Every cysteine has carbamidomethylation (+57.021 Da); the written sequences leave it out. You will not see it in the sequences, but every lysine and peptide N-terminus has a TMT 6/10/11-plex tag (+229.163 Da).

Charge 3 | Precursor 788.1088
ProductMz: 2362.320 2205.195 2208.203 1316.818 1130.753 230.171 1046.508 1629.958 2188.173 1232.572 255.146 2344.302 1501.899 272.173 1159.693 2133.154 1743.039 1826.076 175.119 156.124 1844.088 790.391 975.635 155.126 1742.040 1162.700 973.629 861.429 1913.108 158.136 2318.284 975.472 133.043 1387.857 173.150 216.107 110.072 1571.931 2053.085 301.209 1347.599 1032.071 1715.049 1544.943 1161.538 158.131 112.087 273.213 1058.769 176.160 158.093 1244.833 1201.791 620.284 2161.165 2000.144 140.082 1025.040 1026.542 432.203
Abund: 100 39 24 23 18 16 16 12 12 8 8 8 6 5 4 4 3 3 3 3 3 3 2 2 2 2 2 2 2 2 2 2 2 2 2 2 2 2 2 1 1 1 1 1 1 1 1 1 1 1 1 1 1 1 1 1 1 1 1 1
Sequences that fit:
- AKKDADANAGLTSCPR	firm, 99%
PTMs: only the fixed ones
Elemental formula: C91[13C]12H175N26[15N]3O31S
Theoretical neutral mass: 2361.3043 Da
Backbone bonds with an ion: 14 of 15
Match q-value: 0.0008
Observed mass: 2361.305 Da
Order not fixed by the main ion series: none
Assignments: 175.119 y1, 272.173 y2, 432.203 y3, 620.284 y5, 790.391 y7, 861.429 y8, 975.472 y9, 1046.508 y10, 1161.538 y11, 1232.572 y12, 1347.599 y13, 301.209 b1, 1130.753 b4, 1201.791 b5, 1316.818 b6, 1387.857 b7, 1501.899 b8, 1629.958 b10, 1743.039 b11, 1844.088 b12, 158.093 y1-NH3, 255.146 y2-NH3, 1826.076 b12-H2O, 1913.108 b13-H2O, 273.213 a1, 1715.049 a11, 2362.320 parent, 112.087 imm R-NH3, 133.043 imm C(cam), 230.171 intact tag

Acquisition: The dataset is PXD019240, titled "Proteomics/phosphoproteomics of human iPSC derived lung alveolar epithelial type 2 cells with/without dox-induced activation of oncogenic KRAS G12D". This one is from Homo sapiens. Experimental condition: strain: iPSC line with NKX2-1 GFP and SFTPC tdTomato reporters; material: iPSC-derived alveolar epithelial type 2 cells; genotype: doxycycline-inducible KRAS G12D in AAVS1; extract: whole proteome; tmt mix: doxycycline vs vehicle. Digestion of the proteins employed trypsin. Instrument | Q Exactive HF-X. Fragments with a clear isotope pattern were recalculated as singly charged ions.